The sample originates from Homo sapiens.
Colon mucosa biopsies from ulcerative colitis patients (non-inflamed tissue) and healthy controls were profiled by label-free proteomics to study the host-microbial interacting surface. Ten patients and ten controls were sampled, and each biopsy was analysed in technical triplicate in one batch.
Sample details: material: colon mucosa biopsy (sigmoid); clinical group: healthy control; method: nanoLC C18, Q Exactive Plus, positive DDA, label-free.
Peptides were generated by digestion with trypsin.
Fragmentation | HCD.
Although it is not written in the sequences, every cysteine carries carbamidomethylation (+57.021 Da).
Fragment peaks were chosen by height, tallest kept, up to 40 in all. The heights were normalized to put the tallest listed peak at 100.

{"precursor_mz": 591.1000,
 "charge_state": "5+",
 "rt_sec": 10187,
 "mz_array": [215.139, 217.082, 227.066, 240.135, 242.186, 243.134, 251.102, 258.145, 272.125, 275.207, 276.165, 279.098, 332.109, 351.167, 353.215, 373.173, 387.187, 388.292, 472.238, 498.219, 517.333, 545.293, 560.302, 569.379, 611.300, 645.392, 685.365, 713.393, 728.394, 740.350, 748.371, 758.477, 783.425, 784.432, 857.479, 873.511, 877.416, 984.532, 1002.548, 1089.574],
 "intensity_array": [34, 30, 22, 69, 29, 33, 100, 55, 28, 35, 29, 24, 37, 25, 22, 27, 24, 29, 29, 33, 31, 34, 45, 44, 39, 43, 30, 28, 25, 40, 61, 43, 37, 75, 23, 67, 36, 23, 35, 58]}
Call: EKEELELLKEDVQDYSEDLQEIKK isolated at M+1 [probable]
Formula: C128H208N30O49
Theoretical neutral mass: 2949.4706 Da
Explained intensity: 69%
Bond coverage: 12 of 23
Protein: Mitochondrial proton/calcium exchanger protein (LETM1, O95202)
Order not fixed by the main ion series: E1-K2, E4-L8, K9-V12, Q13-Y15
Fragment matches: 215.139 EL-CO internal; 217.082 SE internal; 240.135 b2-H2O; 242.186 LK internal; 243.134 EL internal; 251.102 YS internal; 258.145 b2; 275.207 y2; 279.098 DY internal; 332.109 SED internal; 373.173 KED internal; 387.187 b3; 388.292 y3; 472.238 KEDV internal; 498.219 b4-H2O; 517.333 y4; 545.293 y9^2; 611.300 b5-H2O; 645.392 y5; 740.350 b6-H2O; 748.371 y12^2; 758.477 y6; 873.511 y7; 984.532 b8; 1002.548 y8; 1089.574 y9